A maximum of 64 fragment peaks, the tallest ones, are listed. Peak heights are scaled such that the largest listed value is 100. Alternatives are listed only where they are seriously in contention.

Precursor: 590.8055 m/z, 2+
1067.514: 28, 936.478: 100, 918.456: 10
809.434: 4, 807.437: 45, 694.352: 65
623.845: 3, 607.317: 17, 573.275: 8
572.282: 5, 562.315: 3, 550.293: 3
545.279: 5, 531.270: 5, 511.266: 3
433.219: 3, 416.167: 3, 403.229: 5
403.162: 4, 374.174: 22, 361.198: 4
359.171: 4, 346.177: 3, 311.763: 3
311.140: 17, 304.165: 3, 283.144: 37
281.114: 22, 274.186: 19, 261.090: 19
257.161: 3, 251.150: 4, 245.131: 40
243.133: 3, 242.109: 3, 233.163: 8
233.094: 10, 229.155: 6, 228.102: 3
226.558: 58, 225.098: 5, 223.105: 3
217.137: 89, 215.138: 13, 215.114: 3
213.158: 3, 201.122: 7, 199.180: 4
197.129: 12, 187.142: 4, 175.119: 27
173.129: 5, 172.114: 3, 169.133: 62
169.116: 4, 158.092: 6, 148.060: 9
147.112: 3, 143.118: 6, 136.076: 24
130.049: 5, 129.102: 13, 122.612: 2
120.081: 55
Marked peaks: [(175.119, "y1 +R"), (274.186, "y2 +V"), (403.229, "y3 +E"), (550.293, "y4 +F"), (607.317, "y5 +G"), (304.165, "y5^2"), (694.352, "y6 +S"), (807.437, "y7 +I"), (936.478, "y8 +E"), (1067.514, "y9 +M"), (245.131, "b2 +IM"), (374.174, "b3 +E"), (158.092, "y1-NH3"), (257.161, "y2-NH3"), (918.456, "y8-H2O"), (217.137, "a2"), (346.177, "a3"), (173.129, "int. IS-CO"), (201.122, "int. IS"), (215.138, "int. EI-CO"), (233.094, "int. ME-CO"), (243.133, "int. EI"), (261.090, "int. ME"), (120.081, "F immonium")]
Matches: {"IMEISGFEVR": "99%"}
Modifications: none
Chemical formula: C52H85N13O16S
Theoretical neutral mass: 1179.5958 Da
Precursor error: +0.6 ppm
Intensity explained: 61%
Bond coverage: 9 of 9
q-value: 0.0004
Source protein: phosphoenolpyruvate carboxykinase (ATP) (CBS1_06525, A0AAE5XC84)
Organism: Fervidobacterium changbaicum
Stretches of unproven order: none

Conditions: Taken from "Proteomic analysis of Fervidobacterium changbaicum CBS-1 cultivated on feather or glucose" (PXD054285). The specimen is from Fervidobacterium changbaicum. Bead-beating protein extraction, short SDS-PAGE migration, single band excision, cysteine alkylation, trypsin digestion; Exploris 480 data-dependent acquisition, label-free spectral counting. Recorded for this sample: strain: CBS-1; genome: CP026721. Enzyme used for proteolysis: trypsin. The spectra were recorded on Orbitrap Exploris 480.